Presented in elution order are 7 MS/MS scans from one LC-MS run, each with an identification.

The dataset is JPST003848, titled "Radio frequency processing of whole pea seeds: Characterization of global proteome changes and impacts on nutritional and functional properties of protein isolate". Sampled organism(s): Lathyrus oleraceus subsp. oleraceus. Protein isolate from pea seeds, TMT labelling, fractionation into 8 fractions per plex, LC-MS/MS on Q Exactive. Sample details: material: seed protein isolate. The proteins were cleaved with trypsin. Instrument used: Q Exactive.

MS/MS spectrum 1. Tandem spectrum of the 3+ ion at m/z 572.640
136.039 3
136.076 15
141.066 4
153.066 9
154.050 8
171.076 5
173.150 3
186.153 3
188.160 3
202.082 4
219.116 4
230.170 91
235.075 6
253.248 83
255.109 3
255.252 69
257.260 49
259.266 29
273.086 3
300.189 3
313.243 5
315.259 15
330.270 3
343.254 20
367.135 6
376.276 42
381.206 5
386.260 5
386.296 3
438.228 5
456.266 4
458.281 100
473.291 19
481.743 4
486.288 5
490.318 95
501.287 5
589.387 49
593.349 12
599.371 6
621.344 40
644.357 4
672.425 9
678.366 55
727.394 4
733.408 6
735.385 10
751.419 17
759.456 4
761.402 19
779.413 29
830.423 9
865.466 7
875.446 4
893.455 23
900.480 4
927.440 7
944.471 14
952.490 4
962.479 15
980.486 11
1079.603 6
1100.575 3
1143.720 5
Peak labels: b2 at 458.28; y2 at 490.32; cleaved tag at 230.17; b4 at 678.37; y3 at 589.39; y1 at 376.28; b3 at 621.34; b5 at 779.41; b6 at 893.46; b1 at 343.25; y2-17 at 473.29; b5-18 at 761.40; a5 at 751.42; imm(Y) at 136.08; b7-18 at 962.48; a1 at 315.26; a3 at 593.35; b7 at 980.49; y4-64 at 672.43; a6 at 865.47; internal SM(ox) at 235.08; y5-64 at 759.46; a7 at 952.49; b6-18 at 875.45; internal NS at 202.08
Sequence: (tmt)-IDYGTNSM(ox)VNK(tmt), near certain

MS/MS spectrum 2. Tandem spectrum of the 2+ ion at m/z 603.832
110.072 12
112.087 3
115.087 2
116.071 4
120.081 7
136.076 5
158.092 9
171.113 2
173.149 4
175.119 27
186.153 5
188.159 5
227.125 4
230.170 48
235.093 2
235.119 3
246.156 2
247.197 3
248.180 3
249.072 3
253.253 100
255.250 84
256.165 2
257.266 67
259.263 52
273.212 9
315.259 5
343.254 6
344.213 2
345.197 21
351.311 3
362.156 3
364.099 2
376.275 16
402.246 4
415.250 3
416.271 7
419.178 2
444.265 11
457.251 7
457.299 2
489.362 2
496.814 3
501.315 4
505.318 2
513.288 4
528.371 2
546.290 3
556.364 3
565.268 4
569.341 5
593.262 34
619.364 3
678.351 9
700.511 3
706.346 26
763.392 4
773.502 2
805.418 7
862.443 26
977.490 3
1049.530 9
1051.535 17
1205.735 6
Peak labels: cleaved tag at 230.17; b3 at 593.26; y1 at 175.12; b4 at 706.35; b6 at 862.44; b1 at 345.20; b2 at 444.27; y1-17 at 158.09; a4 at 678.35; a2 at 416.27; b5 at 805.42; y7 at 763.39; y4 at 402.25; a3 at 565.27; y5 at 501.32; imm(R-17) at 112.09; internal VC[+45.9877]I at 362.16; y2 at 246.16; internal C[+45.9877]IVG at 419.18; internal VGV at 256.17
Sequence: [+229.1629]-DVC[+45.9877]IVGVAR, very likely

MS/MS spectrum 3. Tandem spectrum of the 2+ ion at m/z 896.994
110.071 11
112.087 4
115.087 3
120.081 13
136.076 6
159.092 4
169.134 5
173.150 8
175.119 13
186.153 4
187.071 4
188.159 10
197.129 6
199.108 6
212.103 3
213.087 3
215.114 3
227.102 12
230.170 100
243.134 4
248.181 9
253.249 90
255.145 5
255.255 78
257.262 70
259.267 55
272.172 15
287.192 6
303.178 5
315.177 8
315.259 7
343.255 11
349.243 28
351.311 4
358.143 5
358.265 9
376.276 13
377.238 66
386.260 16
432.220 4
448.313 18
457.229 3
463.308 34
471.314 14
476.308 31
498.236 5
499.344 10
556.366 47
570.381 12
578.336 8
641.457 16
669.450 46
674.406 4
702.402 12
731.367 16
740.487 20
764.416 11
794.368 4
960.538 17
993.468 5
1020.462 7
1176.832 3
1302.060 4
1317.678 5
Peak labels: cleaved tag at 230.17; b1 at 377.24; y2 at 463.31; b2 at 476.31; a1 at 349.24; a2 at 448.31; y6 at 960.54; y1 at 376.28; imm(F) at 120.08; b4 at 702.40; y4 at 764.42; y1-18 at 358.27; y3 at 578.34; y9 at 1317.68; internal PVWD at 498.24; internal PEM at 358.14; imm(W) at 159.09; a4 at 674.41
Sequence: (tmt)-FVPEMPVWDSK(tmt), near certain

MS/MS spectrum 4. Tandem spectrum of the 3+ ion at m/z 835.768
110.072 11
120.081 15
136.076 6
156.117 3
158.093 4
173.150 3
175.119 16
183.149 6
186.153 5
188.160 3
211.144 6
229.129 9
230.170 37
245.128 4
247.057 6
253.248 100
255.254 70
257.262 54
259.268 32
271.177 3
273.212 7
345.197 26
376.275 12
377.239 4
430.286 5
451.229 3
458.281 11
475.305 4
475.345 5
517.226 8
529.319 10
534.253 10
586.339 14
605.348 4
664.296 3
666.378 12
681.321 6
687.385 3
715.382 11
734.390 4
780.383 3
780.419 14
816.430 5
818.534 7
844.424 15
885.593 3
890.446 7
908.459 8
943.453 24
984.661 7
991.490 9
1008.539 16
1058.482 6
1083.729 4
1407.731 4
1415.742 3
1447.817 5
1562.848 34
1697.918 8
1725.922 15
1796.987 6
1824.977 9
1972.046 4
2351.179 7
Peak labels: cleaved tag at 230.17; b9 at 1562.85; b1 at 345.20; y7 at 943.45; y1 at 175.12; b5 at 844.42; imm(F) at 120.08; b10 at 1725.92; b3 at 586.34; b2 at 458.28; b4 at 715.38; y4 at 534.25; b11 at 1824.98; b6 at 991.49; a10 at 1697.92; y4-17 at 517.23; y5 at 681.32; y8 at 1058.48; a11 at 1796.99; imm(Y) at 136.08; a2 at 430.29; a5 at 816.43; b8 at 1447.82; y1-17 at 158.09; b12 at 1972.05; y6 at 780.38; a4 at 687.39; y5-17 at 664.30; y9 at 1415.74; y2-17 at 271.18
Sequence: [+229.1629]-DLQEEFVK[+229.1629]DYVFPC[+45.9877]LR, very likely

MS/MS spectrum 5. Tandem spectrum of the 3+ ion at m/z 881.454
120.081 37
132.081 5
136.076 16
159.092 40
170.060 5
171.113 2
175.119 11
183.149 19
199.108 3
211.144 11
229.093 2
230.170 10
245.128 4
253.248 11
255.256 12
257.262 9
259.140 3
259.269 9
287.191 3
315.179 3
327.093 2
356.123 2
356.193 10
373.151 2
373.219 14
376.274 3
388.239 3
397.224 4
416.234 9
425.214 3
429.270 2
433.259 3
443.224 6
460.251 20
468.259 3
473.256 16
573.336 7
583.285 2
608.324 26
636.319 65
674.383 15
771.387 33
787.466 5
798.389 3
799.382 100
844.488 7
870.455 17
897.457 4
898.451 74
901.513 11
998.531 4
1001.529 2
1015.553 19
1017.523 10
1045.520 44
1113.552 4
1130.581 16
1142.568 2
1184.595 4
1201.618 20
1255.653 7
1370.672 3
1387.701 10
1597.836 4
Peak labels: b5 at 799.38; b6 at 898.45; b4 at 636.32; b7 at 1045.52; imm(W) at 159.09; imm(F) at 120.08; a5 at 771.39; a4 at 608.32; y4 at 460.25; y12 at 1201.62; y10 at 1015.55; internal PL-28 at 183.15; a6 at 870.46; b3 at 473.26; y11 at 1130.58; imm(Y) at 136.08; y6 at 674.38; y3 at 373.22; y9 at 901.51; internal PL at 211.14; y1 at 175.12; cleaved tag at 230.17; y13 at 1387.70; y3-17 at 356.19; a7 at 1017.52; b2 at 416.23; y8 at 844.49; y5 at 573.34; b9 at 1255.65; y4-17 at 443.22; y7 at 787.47; y15 at 1597.84; internal FP at 245.13; internal PLW at 397.22; y12-17 at 1184.60; y11-17 at 1113.55; y10-17 at 998.53; y2-17 at 259.14; y13-17 at 1370.67; internal PLWA at 468.26; a2 at 388.24; b1 at 287.19; internal PT at 199.11; b8 at 1142.57; internal PLWAD at 583.29; internal GI at 171.11; internal NGG at 229.09; internal WAD at 373.15
Sequence: (tmt)-GEGYYVFPLWADNGGITLSPTR, near certain

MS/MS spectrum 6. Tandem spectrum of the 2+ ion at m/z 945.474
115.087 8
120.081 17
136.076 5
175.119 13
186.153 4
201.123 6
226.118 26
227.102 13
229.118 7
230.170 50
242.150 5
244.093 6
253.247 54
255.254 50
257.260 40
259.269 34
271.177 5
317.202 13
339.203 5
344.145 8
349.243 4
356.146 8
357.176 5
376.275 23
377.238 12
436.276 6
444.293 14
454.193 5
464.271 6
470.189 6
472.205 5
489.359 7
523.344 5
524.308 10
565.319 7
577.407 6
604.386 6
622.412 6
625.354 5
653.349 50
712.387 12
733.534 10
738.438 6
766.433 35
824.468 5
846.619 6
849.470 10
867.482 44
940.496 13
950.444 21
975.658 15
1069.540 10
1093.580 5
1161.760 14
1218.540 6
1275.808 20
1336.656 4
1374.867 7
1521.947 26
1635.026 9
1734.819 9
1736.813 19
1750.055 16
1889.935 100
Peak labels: p at 1889.94; cleaved tag at 230.17; y8 at 950.44; imm(F) at 120.08; y4 at 444.29; y1 at 175.12; b1 at 317.20; b6 at 940.50; b4 at 712.39; b7 at 1069.54; b3 at 565.32; b2 at 464.27; b8 at 1218.54; a2 at 436.28; y2-17 at 271.18
Sequence: [+229.1629]-SFTFIDEC[+45.9877]VEGVLR, very likely

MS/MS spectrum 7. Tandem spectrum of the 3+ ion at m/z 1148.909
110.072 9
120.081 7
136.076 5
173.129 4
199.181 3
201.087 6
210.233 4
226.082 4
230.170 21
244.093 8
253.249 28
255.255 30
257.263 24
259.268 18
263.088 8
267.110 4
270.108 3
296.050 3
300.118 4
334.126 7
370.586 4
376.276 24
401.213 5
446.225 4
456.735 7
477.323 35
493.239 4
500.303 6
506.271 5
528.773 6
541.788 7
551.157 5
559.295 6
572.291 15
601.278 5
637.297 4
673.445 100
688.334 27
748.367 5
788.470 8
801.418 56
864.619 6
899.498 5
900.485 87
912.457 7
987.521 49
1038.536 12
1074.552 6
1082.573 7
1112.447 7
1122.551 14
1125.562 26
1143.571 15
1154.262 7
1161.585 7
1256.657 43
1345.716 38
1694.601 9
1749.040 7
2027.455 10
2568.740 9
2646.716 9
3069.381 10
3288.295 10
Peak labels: y4 at 673.45; b6 at 900.49; b5 at 801.42; b7 at 987.52; b10-18 at 1256.66; b11 at 1345.72; y2 at 477.32; b4 at 688.33; y1 at 376.28; cleaved tag at 230.17; b9-18 at 1143.57; y8 at 1122.55; internal QD at 244.09; y5 at 788.47; internal C[+45.9877]L at 263.09; internal LAC[+45.9877] at 334.13; b9 at 1161.59; b8 at 1074.55; internal AE at 201.09; b3 at 559.30; y6-17 at 899.50
Sequence: [+229.1629]-EAEELVSSSLAC[+45.9877]LAESTLLTGC[+45.9877]QDPVTK[+229.1629], very likely